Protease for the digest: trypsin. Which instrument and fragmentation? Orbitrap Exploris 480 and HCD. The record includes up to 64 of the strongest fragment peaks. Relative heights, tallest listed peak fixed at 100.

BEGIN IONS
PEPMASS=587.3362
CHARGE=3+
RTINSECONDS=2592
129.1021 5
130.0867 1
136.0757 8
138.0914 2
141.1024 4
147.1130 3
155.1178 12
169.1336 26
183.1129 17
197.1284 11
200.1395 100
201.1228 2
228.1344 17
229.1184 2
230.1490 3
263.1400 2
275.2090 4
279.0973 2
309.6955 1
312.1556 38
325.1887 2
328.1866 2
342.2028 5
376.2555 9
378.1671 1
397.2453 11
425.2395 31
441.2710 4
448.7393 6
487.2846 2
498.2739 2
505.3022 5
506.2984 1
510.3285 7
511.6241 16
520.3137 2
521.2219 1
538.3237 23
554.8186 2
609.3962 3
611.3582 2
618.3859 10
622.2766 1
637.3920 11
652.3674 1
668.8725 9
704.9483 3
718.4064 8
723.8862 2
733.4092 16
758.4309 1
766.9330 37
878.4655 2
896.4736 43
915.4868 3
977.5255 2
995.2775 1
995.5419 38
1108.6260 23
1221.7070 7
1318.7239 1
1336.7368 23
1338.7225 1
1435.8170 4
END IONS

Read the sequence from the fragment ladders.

The precursor at m/z 587.3362 with charge 3+ has a neutral mass of 1758.987 Da.

y ladder, read from the C-terminal end, beginning with water plus a proton (19.018):
y1 147.1130: +128.0952 = K
y2 275.2090: +128.0960 = K
y3 376.2555: +101.0465 = T
y4 505.3022: +129.0467 = E
y5 618.3859: +113.0837 = L/I
y6 733.4092: +115.0233 = D
y7 896.4736: +163.0644 = Y
y8 995.5419: +99.0683 = V
y9 1108.6260: +113.0841 = L/I
y10 1221.7070: +113.0810 = L/I
y11 1336.7368: +115.0298 = D
y12 1435.8170: +99.0802 = V
Step from the final y ion to the whole peptide (MH+): 324.18 = a gap, not read here

b series, reading in from the N-terminus, initial value a proton (1.007):
b2 228.1344: +227.1271 = tentatively A + R, or L/I + N, or Q + V, order unknown
b3 325.1887: +97.0543 = P
b ion 652.3674: +327.1787 = a gap, not read here

Combined: (227.1271 Da)PVDLLVYDLETKK. These steps give only the mass of each gap. Read L as L or I.

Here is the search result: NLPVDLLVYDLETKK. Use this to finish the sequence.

The gap of 227.1271 is NL, calculated 227.127.
Calculated mass 1758.977 Da; observed 1758.987 Da.

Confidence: 0.99
Fragment ions: 129.1021: y1-H2O | 130.0867: y1-NH3 | 136.0757: Imm-Y | 147.1130: y1 | 169.1336: internal PV-CO | 197.1284: internal PV | 200.1395: a2 | 201.1228: internal DL-CO | 228.1344: b2 | 229.1184: internal DL | 230.1490: internal TK | 263.1400: internal VY | 275.2090: y2 | 279.0973: internal YD | 309.6955: y5(2+) | 312.1556: internal PVD | 325.1887: b3 | 328.1866: internal VDL | 342.2028: internal DLL | 376.2555: y3 | 378.1671: internal VYD | 425.2395: internal LPVD | 441.2710: internal VDLL | 448.7393: y7(2+) | 487.2846: y4-H2O | 498.2739: y8(2+) | 505.3022: y4 | 511.6241: y13(3+) | 521.2219: internal YDLE | 538.3237: internal PVDLL | 554.8186: y9(2+) | 611.3582: y10(2+) | 618.3859: y5 | 637.3920: internal PVDLLV | 652.3674: b6 | 668.8725: y11(2+) | 718.4064: y12(2+) | 733.4092: y6 | 766.9330: y13(2+) | 878.4655: y7-H2O | 896.4736: y7 | 977.5255: y8-H2O | 995.5419: y8 | 1108.6260: y9 | 1221.7070: y10 | 1318.7239: y11-H2O | 1336.7368: y11 | 1435.8170: y12